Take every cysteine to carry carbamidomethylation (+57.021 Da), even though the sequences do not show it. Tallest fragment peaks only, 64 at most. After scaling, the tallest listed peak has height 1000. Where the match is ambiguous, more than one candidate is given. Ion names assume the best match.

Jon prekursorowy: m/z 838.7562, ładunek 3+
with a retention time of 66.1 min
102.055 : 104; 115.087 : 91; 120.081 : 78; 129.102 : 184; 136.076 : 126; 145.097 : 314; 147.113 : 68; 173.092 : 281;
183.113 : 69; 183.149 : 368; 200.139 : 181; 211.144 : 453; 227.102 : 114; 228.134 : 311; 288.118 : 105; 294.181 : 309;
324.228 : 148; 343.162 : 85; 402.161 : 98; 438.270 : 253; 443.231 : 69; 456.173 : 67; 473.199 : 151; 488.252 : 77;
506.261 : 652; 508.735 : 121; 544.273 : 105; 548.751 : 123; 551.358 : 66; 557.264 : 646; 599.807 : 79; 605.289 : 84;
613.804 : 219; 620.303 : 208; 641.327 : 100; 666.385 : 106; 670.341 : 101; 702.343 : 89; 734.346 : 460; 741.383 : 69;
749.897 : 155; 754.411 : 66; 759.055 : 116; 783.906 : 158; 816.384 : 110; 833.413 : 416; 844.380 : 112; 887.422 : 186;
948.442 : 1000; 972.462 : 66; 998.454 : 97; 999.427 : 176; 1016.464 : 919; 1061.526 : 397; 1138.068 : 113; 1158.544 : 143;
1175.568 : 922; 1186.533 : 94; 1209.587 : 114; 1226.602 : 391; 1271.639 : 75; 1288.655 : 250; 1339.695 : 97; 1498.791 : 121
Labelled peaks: 948.44 [y_8] | 1175.57 [y_10] | 1016.46 [b_10] | 506.26 [y_4] | 557.26 [b_11^2] | 734.35 [y_6] | 211.14 [internal-PL] | 833.41 [y_7] | 1061.53 [y_9] | 1226.60 [b_12] | 183.15 [internal-PL-CO] | 145.10 [a_2] | 228.13 [internal-IN] | 294.18 [y_2] | 173.09 [b_2] | 438.27 [internal-PLIN] | 1288.66 [y_11] | 613.80 [b_12^2] | 620.30 [y_5] | 887.42 [b_9] | 129.10 [y_1-H2O] | 200.14 [internal-IN-CO] | 783.91 [b_15^2] | 749.90 [y_13^2] | 473.20 [b_5] | 324.23 [internal-PLI] | 1158.54 [y_10-NH3] | 548.75 [b_11-NH3^2] | 508.74 [b_10^2] | 1498.79 [y_13] | 227.10 [internal-EP] | 816.38 [b_8] | 666.39 [internal-PLINLD] | 288.12 [b_3] | 102.06 [immonium E] | 670.34 [b_13^2] | 402.16 [b_4] | 998.45 [b_10-H2O] | 1339.70 [b_13] | 702.34 [b_7] | 343.16 [b_7-NH3^2] | 605.29 [b_12-NH3^2] | 120.08 [immonium F] | 488.25 [y_4-H2O] | 741.38 [y_13-NH3^2] | 147.11 [y_1] | 456.17 [b_5-NH3] | 551.36 [internal-PLINL]
Peptide: TADNATKNAEPLINLDVNNPDFK 99%
Mods: none | Formula: C108H172N30O39 | Precursor mass error: +2.8 ppm | Explained intensity: 88% | Protein: RNA transcription, translation and transport factor protein (RTRAF, Q9Y224) | Protein positions: 109-131 | Observed mass: 2513.247 Da | Order taken from the database: T1-A2, T6-K7, P20-D21

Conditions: Sample source (organism): Homo sapiens. Sample details: extract: whole proteome; method: triplex SILAC (light/medium/heavy), basic reversed-phase fractionation, Q Exactive; silac mix: light DMSO, medium lenalidomide 1 uM, heavy lenalidomide 10 uM; fraction: 02. enzyme=trypsin. The fragments were produced by HCD.